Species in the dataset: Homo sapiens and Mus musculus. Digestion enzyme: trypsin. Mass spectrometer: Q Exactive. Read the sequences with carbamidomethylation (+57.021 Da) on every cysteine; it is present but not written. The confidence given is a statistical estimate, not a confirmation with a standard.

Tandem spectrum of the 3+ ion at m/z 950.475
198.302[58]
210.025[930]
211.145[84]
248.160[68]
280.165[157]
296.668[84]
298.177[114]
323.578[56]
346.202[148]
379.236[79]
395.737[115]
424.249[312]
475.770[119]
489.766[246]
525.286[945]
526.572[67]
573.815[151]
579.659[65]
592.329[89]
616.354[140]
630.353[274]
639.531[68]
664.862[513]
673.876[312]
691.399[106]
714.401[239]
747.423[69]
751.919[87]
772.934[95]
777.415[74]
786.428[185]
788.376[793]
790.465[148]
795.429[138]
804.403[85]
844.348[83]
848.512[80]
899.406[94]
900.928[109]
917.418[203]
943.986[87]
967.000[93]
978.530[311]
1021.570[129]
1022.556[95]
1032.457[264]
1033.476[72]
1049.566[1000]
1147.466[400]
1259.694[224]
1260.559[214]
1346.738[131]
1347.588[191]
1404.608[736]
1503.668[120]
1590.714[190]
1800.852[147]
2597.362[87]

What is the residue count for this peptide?
Length: 28 residues.

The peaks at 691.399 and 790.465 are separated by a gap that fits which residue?
Taking the difference yields 99.066, in agreement with valine (V), residue mass 99.068.

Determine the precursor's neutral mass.
That works out to 2848.403 Da: (m/z − 1.00728) × 3.

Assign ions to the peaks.
211.145 int(PL), 248.160 y2, 280.165 int(PLS-H2O), 296.668 b5²⁺, 298.177 int(PLS), 346.202 b6²⁺, 395.737 b7²⁺, 424.249 b8²⁺, 489.766 b9²⁺, 525.286 b10²⁺, 573.815 b11²⁺, 592.329 b5, 630.353 b12²⁺, 664.862 b13-H2O²⁺, 673.876 b13²⁺, 691.399 b6, 714.401 b14-H2O²⁺, 751.919 b15²⁺, 786.428 b16-H2O²⁺, 788.376 y8, 790.465 b7, 795.429 b16²⁺, 899.406 y9-H2O, 900.928 y18²⁺, 917.418 y9, 967.000 b19²⁺, 978.530 b9, 1021.570 a10, 1032.457 y10, 1049.566 b10, 1147.466 y11, 1259.694 b12, 1260.559 y12, 1346.738 b13, 1347.588 y13, 1404.608 y14, 1503.668 y15, 1590.714 y16, 1800.852 y18

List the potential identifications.
RLGQHVVGMAPLSVGSLDDEPGGEAETK (prob. 0.99)